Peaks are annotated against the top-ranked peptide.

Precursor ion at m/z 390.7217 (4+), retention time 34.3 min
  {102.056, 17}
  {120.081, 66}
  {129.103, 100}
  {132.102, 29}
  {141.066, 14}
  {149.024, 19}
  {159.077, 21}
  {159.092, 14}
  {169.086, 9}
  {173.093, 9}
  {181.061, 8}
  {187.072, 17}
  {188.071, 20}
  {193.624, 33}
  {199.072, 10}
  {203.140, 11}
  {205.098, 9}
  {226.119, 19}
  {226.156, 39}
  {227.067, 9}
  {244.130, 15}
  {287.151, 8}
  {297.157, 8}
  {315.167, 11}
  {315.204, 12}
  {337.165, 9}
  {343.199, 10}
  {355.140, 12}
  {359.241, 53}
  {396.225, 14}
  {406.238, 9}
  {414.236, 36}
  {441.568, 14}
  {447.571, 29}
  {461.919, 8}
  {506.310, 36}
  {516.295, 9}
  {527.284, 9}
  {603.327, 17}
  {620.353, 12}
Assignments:
y_1: 132.102
y_2: 203.140
y_3: 359.241
y_4: 506.310
y_5: 620.353
b_2: 187.072
b_3: 315.167
b_4: 414.236
b_8²⁺: 406.238
y_5-NH3: 603.327
b_3-H2O: 297.157
b_4-H2O: 396.225
a_2: 159.077
int(TA): 173.093
int(PK): 226.156
int(DK): 244.130
int(DKV): 343.199
int(PKTAE): 527.284
E immonium: 102.056
F immonium: 120.081
Peptide candidates:
- ADKVPKTAENFRAL (very strong)
Modified residues: none | Theoretical neutral mass: 1558.8467 Da | Explained intensity: 55% | Bonds covered: 9 of 13 | Protein: Peptidyl-prolyl cis-trans isomerase A (Ppia, P17742) | Residues: 26-39 | Taxon: Mus musculus | Order not fixed by the main ion series: A1-D2, P5-A8

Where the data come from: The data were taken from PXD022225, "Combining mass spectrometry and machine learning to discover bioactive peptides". Organism of origin: Mus musculus. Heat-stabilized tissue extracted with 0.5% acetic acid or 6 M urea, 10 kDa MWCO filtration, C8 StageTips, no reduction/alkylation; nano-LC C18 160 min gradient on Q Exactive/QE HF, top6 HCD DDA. Recorded for this sample: material: brain; strain: C57BL/KS; genotype: Lepr db/+; health: lean control; time: age 15 weeks. Take into account that no protease digestion was applied to these peptides. The spectra were recorded with HCD fragmentation.